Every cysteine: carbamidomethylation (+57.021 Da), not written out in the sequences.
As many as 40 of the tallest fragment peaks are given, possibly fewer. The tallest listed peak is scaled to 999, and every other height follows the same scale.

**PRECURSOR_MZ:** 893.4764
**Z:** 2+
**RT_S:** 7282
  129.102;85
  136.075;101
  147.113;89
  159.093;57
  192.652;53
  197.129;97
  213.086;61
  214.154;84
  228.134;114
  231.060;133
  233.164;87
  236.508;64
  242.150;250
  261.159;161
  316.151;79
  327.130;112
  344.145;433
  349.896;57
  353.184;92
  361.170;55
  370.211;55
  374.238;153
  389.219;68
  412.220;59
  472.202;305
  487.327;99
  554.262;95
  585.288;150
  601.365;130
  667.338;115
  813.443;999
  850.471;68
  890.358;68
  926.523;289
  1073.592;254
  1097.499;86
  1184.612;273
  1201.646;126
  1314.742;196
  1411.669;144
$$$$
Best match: DDIQIQFLPDNINIK [99%]
PTMs: none; Chemical formula: C80H128N20O26; Theoretical neutral mass: 1784.9309 Da; Source protein: NudC domain-containing protein 1 (Nudcd1, A0A9K3Y8F7); Location: 297-311; Protein's organism: Rattus norvegicus; Neutral mass: 1784.938 Da; Residues the ladder does not order: P9-D10, N13-I14
What each peak is:
mz,ion
147.113,y1+
374.238,y3+
487.327,y4+
601.365,y5+
813.443,y7+
926.523,y8+
1073.592,y9+
1201.646,y10+
1314.742,y11+
231.060,b2+
344.145,b3+
472.202,b4+
585.288,b5+
129.102,y1-H2O+
1184.612,y10-NH3+
316.151,a3+
213.086,internal PD
214.154,internal IQ-CO
228.134,internal NI
233.164,internal FL-CO
242.150,internal IQ
261.159,internal FL
327.130,internal PDN
389.219,internal IQF
667.338,internal PDNINI

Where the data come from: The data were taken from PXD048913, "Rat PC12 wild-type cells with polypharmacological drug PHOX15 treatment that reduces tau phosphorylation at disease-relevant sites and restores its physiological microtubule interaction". The sample was obtained from Rattus norvegicus. Peptides were generated by digestion with trypsin. Instrument = Q Exactive.